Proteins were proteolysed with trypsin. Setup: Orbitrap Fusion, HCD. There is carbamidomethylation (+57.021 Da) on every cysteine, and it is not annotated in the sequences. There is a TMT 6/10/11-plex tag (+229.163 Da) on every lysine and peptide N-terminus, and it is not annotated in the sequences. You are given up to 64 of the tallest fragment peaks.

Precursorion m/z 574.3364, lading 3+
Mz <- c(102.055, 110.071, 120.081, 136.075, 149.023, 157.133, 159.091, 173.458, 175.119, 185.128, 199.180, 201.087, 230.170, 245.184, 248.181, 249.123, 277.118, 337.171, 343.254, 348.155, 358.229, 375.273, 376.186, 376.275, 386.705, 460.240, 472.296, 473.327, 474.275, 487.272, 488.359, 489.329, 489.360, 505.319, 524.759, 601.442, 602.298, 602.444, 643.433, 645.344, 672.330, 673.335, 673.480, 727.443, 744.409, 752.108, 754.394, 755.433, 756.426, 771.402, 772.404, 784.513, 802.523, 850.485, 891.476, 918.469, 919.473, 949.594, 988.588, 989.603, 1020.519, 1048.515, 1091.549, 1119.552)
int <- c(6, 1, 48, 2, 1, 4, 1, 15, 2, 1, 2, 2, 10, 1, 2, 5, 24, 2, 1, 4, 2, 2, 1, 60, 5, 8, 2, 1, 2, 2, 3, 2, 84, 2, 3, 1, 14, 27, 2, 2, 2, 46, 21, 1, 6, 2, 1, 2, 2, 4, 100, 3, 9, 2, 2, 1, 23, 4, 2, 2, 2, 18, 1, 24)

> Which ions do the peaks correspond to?
102.055 E immonium, 120.081 F immonium, 157.133 int. AI-CO, 185.128 int. AI, 201.087 int. EA, 230.170 cleaved tag, 245.184 y2^2, 249.123 int. FE-CO, 277.118 int. FE, 348.155 int. FEA, 358.229 b1, 376.186 int. VFE, 376.275 y1, 487.272 b2, 489.360 y2, 602.298 b3, 602.444 y3, 645.344 a4, 673.335 b4, 673.480 y4, 744.409 a5, 754.394 b5-H2O, 772.404 b5, 784.513 y5-H2O, 802.523 y5, 891.476 a6, 919.473 b6, 949.594 y6, 1020.519 a7, 1048.515 b7, 1119.552 b8

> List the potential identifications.
QEDAVFEAILK, probability 0.99

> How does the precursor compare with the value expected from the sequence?
Against the calculated m/z of 574.3344, the error is +3.5 ppm.

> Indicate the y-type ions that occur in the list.
y1, y2, y3, y4, y5 and y6.

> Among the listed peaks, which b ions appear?
b1, b2, b3, b4, b5, b6, b7 and b8.

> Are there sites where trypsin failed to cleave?
There are none.